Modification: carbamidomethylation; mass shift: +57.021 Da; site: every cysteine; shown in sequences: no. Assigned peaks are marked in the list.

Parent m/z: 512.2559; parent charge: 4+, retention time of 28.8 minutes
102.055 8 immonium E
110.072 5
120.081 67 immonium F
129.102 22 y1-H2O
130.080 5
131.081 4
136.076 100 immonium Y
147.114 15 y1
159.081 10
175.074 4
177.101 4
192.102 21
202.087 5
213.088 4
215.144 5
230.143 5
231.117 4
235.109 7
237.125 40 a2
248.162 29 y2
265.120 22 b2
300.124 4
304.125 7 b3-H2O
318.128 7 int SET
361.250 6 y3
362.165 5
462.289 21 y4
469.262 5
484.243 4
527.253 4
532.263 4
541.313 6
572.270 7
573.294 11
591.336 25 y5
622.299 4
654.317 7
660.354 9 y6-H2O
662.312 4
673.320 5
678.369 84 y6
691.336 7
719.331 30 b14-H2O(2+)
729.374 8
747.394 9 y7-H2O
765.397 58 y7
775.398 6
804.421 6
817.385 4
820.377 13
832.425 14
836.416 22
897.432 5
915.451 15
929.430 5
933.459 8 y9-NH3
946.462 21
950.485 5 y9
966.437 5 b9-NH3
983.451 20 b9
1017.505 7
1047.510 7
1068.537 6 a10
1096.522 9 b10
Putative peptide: YTGDGKVDFLNASSETITK (prob. 0.99)
PTMs: none
Precursor mass error: -0.4 ppm
Matched intensity: 67%
Bonds covered: 10 of 18
Neutral mass: 2044.994 Da

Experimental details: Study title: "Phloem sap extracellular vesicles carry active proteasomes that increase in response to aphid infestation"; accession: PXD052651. Source species: Cucumis melo var. momordica. Experimental condition: material: phloem sap extracellular vesicles. Peptides were produced with trypsin as the protease. Which instrument? TripleTOF 5600.